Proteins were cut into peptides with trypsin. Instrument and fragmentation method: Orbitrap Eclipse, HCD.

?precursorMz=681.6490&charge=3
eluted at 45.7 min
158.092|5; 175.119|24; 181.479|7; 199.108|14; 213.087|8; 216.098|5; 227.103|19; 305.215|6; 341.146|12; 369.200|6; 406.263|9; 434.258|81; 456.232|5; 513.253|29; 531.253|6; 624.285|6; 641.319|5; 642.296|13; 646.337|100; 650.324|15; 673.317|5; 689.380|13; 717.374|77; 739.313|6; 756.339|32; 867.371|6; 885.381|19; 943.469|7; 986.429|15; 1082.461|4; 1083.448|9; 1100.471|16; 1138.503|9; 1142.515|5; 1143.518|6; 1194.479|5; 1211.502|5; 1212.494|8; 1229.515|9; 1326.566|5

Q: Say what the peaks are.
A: y1-NH3+ 158.092; y1+ 175.119; int. PE-CO 199.108; int. PD 213.087; int. NT 216.098; int. PE 227.103; intact tag 305.215; int. PEN 341.146; y3+ 369.200; a1+ 406.263; b1+ 434.258; y4+ 456.232; y5+ 513.253; y6-H2O+ 624.285; y6+ 642.296; b3+ 646.337; a4+ 689.380; b4+ 717.374; y7-NH3+ 739.313; y7+ 756.339; y8-H2O+ 867.371; y8+ 885.381; b6+ 943.469; y9+ 986.429; y10-H2O+ 1082.461; y10-NH3+ 1083.448; y10+ 1100.471; y11-H2O+ 1211.502; y11-NH3+ 1212.494; y11+ 1229.515; y12+ 1326.566

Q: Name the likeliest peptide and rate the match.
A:
1. [TMTpro]-EPDAPENTENEGSGHR (prob. 99%)

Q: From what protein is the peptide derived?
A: Uncharacterized protein C9orf85 homolog (Q9CQ90, Mus musculus), residues 112 to 127.

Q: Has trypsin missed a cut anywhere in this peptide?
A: It has none.

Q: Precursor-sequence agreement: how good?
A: Expected m/z 681.6493; deviation -0.5 ppm.

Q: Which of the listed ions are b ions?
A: b1, b3, b4 and b6.